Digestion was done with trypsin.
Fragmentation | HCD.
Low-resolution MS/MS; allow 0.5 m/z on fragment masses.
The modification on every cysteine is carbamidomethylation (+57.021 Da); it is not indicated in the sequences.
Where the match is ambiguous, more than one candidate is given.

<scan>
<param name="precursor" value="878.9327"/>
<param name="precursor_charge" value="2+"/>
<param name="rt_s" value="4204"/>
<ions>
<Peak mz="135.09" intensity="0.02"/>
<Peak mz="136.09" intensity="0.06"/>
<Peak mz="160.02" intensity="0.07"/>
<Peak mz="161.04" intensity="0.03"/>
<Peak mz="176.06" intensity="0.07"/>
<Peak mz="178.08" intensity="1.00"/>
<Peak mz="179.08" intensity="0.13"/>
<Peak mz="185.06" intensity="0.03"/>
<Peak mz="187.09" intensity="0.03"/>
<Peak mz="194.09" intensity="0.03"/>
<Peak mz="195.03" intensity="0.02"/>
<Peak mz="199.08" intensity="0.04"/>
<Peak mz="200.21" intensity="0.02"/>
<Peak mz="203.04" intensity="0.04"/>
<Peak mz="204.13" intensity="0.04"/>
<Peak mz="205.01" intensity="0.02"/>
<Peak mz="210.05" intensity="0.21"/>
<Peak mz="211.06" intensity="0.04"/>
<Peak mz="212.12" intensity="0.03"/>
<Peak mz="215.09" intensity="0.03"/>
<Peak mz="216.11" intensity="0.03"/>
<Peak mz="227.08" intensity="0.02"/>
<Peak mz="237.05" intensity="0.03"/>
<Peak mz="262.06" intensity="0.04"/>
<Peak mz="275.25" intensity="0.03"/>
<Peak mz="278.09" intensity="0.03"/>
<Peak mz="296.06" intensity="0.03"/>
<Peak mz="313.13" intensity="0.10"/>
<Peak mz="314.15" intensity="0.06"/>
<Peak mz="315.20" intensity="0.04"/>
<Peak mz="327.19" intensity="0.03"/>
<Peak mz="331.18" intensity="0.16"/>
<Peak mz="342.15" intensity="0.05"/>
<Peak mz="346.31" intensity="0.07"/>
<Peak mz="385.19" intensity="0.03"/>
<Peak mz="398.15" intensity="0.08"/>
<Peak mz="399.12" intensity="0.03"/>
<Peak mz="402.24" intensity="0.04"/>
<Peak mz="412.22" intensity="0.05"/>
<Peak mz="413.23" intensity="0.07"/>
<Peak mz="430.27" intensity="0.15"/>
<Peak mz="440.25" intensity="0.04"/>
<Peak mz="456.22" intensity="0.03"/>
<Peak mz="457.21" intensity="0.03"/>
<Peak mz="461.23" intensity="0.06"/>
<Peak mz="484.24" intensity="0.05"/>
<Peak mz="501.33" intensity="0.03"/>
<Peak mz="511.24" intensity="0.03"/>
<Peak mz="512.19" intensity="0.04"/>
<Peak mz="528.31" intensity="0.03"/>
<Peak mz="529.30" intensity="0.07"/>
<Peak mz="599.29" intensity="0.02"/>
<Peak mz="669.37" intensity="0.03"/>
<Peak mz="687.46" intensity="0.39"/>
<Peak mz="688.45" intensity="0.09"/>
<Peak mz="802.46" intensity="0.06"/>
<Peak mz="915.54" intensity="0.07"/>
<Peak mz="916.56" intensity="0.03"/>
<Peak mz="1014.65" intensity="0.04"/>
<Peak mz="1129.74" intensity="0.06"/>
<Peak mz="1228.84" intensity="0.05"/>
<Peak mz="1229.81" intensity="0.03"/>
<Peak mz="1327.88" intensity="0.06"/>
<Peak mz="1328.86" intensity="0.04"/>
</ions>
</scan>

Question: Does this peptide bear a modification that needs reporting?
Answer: No, none to report.

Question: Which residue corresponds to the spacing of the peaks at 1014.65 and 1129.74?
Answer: Spacing 115.09 -> aspartate (D), residue mass 115.03.

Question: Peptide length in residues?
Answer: 17 amino acid residues.

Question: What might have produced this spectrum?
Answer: DSQVVVDVLDPEDAAGK - 99%

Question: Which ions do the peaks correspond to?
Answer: [(275.25, "y3"), (346.31, "y4"), (461.23, "y5"), (687.46, "y7"), (802.46, "y8"), (915.54, "y9"), (1014.65, "y10"), (1129.74, "y11"), (1228.84, "y12"), (1327.88, "y13"), (203.04, "b2"), (331.18, "b3"), (430.27, "b4"), (529.30, "b5"), (669.37, "y7-H2O"), (185.06, "b2-H2O"), (313.13, "b3-H2O"), (412.22, "b4-H2O"), (413.23, "b4-NH3"), (501.33, "a5"), (688.45, "y7+i"), (916.56, "y9+i"), (1229.81, "y12+i"), (1328.86, "y13+i")]

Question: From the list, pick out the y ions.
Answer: y3, y4, y5, y7, y8, y9, y10, y11, y12 and y13.

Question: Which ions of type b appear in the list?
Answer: b2, b3, b4 and b5.